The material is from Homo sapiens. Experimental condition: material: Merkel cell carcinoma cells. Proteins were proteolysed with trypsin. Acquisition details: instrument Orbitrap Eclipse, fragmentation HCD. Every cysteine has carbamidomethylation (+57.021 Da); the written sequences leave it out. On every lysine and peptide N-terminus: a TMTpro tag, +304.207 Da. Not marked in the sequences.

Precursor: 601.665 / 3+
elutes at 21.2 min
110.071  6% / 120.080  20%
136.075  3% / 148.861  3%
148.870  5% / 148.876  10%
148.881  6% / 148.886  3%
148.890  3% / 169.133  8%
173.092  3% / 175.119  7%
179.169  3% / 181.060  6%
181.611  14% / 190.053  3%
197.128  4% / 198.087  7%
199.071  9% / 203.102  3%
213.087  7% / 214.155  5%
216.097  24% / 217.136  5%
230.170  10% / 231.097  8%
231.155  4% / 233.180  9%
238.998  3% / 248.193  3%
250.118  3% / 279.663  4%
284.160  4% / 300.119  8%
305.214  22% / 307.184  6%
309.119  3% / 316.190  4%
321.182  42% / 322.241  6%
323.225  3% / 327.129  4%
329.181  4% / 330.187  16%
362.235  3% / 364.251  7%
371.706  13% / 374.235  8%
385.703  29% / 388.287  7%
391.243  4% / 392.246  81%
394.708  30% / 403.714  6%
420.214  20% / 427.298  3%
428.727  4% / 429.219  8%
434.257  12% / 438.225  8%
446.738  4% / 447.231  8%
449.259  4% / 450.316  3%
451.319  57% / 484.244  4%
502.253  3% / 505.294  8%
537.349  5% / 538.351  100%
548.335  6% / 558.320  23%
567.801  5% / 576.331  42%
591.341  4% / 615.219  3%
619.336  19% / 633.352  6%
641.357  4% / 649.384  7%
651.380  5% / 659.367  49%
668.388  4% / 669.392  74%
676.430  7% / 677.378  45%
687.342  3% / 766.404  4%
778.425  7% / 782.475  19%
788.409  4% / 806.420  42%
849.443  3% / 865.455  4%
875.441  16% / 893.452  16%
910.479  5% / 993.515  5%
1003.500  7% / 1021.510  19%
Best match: SPSTESQLMSK (confident)
Modifications: only the fixed ones | Theoretical neutral mass: 1801.9741 Da | From protein: Beta-adducin (ADD2, P35612) | Species: Homo sapiens | Measured neutral mass: 1801.973 Da | Residues the ladder does not order: P2-S3
Peak labels:
y1: 451.319
y2: 538.351
y3: 669.392
y4: 782.475
b1: 392.246
b3: 576.331
b4: 677.378
b5: 806.420
b6: 893.452
b7: 1021.510
y3-H2O: 651.380
b3-H2O: 558.320
b4-H2O: 659.367
b5-H2O: 788.409
b6-H2O: 875.441
b7-H2O: 1003.500
a1: 364.251
a3: 548.335
a4: 649.384
a5: 778.425
a6: 865.455
a7: 993.515
int. SQ-H2O: 198.087
int. TE-CO: 203.102
int. TE-H2O: 213.087
int. SQ: 216.097
int. TE: 231.097
int. SQL: 329.181
cleaved tag: 305.214